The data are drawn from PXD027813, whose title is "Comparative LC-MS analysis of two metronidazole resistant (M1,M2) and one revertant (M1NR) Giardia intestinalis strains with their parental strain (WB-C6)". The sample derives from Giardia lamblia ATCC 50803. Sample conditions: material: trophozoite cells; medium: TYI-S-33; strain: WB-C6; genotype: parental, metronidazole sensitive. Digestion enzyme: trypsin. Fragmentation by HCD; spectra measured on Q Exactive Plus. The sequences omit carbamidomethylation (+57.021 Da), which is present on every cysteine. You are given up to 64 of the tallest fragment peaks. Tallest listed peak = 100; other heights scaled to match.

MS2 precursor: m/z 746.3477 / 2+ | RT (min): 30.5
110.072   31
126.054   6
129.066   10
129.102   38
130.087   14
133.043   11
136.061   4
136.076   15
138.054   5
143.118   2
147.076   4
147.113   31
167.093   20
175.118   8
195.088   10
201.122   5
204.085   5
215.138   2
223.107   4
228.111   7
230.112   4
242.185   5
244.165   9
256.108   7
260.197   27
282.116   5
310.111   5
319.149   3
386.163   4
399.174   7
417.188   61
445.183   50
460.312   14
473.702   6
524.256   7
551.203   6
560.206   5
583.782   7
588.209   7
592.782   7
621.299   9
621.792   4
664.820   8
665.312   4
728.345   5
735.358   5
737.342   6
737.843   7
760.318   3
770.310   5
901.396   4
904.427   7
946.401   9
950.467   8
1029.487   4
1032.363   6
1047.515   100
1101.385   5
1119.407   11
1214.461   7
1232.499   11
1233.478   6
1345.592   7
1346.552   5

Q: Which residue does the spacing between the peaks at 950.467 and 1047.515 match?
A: The match is proline (P): gap 97.048, residue mass 97.053.

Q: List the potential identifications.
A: {"YSGHPSQCDSILK": "confident, 99%"}

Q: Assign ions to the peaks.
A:
147.113: y1+
260.197: y2+
460.312: y4+
735.358: y6+
950.467: y8+
1047.515: y9+
524.256: y9++
592.782: y10++
621.299: y11++
664.820: y12++
445.183: b4+
1119.407: b10+
560.206: b10++
1232.499: b11+
1345.592: b12+
129.102: y1-H2O+
130.087: y1-NH3+
242.185: y2-H2O+
1029.487: y9-H2O+
583.782: y10-H2O++
1101.385: b10-H2O+
551.203: b10-H2O++
223.107: a2+
417.188: a4+
737.342: precursor-H2O++
737.843: precursor-NH3++
167.093: int GH-CO
195.088: int GH
201.122: int SI
588.209: int PSQCD
110.072: imm(H)
133.043: imm(C(cam))
136.076: imm(Y)

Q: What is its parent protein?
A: FixW protein (GL50803_0023888, A8B3R0, Giardia intestinalis), residues 174 to 186.

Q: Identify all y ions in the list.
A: y1, y2, y4, y6, y8, y9, y10, y11 and y12.

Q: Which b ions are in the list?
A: b4, b10, b11 and b12.